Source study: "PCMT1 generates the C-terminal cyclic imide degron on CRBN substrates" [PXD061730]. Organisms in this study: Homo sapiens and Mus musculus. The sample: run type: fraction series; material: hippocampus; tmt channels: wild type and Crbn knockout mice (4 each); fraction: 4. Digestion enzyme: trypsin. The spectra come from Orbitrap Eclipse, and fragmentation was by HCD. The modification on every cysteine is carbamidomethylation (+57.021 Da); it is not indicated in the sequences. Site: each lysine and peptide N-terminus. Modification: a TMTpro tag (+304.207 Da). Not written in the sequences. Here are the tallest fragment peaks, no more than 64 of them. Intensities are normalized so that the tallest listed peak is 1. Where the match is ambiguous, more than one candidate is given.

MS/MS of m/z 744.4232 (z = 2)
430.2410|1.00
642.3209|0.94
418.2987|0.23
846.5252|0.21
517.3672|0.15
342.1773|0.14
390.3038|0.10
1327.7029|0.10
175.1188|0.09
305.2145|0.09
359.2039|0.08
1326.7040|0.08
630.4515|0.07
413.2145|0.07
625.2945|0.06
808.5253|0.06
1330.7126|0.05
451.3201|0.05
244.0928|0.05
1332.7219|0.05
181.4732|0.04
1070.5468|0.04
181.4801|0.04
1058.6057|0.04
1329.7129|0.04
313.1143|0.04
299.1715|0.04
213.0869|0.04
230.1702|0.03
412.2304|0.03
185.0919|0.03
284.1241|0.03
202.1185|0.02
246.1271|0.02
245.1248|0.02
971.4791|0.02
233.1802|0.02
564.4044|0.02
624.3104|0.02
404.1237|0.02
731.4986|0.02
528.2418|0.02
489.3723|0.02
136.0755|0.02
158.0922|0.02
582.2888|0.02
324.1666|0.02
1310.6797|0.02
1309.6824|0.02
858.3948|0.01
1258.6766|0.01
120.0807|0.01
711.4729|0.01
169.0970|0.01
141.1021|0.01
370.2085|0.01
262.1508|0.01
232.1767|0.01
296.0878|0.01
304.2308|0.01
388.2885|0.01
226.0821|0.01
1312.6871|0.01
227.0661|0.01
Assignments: y1 175.1188, y2 262.1508, y3 359.2039, y4 430.2410, y6 642.3209, y8 858.3948, y9 971.4791, y10 1070.5468, b1 418.2987, b2 517.3672, b3 630.4515, b4 731.4986, b5 846.5252, b7 1058.6057, y1-17 158.0922, y2-17 245.1248, y3-17 342.1773, y4-18 412.2304, y4-17 413.2145, y5-17 528.2418, y6-18 624.3104, y6-17 625.2945, a1 390.3038, a2 489.3723, internal AP-28 141.1021, internal AP 169.0970, internal PS 185.0919, internal DP 213.0869, internal PDA 284.1241, whole tag 305.2145
Rank 1: LVLTDPDAPSR
Assignment confidence: confident
Chemical formula: C59[13C]7H111N15[15N]2O21
Mass error: +0.2 ppm
Explained intensity: 78%
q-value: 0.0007
Measured neutral mass: 1486.832 Da
Peptide ends: one end was not made by the enzyme